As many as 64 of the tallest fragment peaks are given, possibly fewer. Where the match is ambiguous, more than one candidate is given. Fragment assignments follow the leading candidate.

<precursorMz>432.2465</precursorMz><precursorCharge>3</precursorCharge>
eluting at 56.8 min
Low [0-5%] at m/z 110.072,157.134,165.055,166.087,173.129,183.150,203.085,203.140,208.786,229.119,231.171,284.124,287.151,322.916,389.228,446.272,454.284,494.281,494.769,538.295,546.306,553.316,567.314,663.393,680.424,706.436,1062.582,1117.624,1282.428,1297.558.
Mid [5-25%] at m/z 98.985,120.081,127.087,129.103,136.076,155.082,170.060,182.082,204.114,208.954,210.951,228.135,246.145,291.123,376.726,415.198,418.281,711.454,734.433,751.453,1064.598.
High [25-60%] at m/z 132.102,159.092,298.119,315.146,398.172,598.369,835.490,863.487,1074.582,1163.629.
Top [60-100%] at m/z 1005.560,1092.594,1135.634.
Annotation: 132.102 y1+ | 203.140 y2+ | 155.082 b2+ | 389.228 b7++ | 1005.560 b9+ | 1092.594 b10+ | 1163.629 b11+ | 494.281 b9-H2O++ | 494.769 b9-NH3++ | 1074.582 b10-H2O+ | 127.087 a2+ | 1064.598 a10+ | 1135.634 a11+
Sequence: GPRRPVNLDSAL
Probability: 99%
Error: +1.8 ppm | Bonds covered: 5 of 11 | Source protein: Leucine repeat adapter protein 25 (FAM89B, Q8N5H3) | Protein positions: 79-90 | Species: Homo sapiens

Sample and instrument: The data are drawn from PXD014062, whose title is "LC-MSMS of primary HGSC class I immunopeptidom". The sample was taken from Homo sapiens. The sample: material: ovarian tumor tissue; clinical group: high-grade serous ovarian carcinoma; extract: MHC class I immunoprecipitated peptides (W6/32). Which protease was used? None; the peptides were measured undigested. The measurements were made on Q Exactive HF.